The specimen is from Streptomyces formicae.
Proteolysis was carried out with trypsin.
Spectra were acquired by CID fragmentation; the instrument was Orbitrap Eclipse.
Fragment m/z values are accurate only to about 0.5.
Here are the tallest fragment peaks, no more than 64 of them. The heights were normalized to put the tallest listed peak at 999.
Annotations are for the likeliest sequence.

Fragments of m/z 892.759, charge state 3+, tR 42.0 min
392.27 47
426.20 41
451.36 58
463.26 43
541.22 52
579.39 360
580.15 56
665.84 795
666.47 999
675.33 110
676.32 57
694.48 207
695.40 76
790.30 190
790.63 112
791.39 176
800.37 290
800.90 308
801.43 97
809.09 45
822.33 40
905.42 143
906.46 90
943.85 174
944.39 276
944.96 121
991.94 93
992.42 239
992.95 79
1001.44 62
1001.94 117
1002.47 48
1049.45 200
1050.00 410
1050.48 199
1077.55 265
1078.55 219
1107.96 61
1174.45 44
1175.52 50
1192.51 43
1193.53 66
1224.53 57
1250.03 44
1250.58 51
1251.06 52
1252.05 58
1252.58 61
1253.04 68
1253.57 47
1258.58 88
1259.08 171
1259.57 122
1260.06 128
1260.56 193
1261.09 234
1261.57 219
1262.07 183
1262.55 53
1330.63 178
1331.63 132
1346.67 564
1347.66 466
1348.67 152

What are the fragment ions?
451.36 y1 +K[TMTpro], 579.39 y3 +GA, 906.46 y6 +PDD, 1077.55 y8 +NG, 1192.51 y9 +D, 1346.67 y11 +GP, 944.39 y16++, 1001.94 y17++ +D, 1107.96 y19++ +PD, 392.27 b1 +[TMTpro]-S, 463.26 b2 +A, 675.33 b4 +PD, 790.30 b5 +D, 905.42 b6 +D, 1330.63 b10, 665.84 b10++, 800.37 b13++ +GPD, 991.94 b17++, 1049.45 b18++ +D, 1175.52 y9-NH3, 694.48 y4 or b11++, 1078.55 y8 isotope, 1331.63 b10 isotope, 1347.66 y11 isotope

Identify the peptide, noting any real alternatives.
[TMTpro]-SAPDDDRPGDGPDNGPDDGAK[TMTpro] [0.99]

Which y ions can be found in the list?
y1, y3, y6, y8, y9, y11, y16, y17 and y19.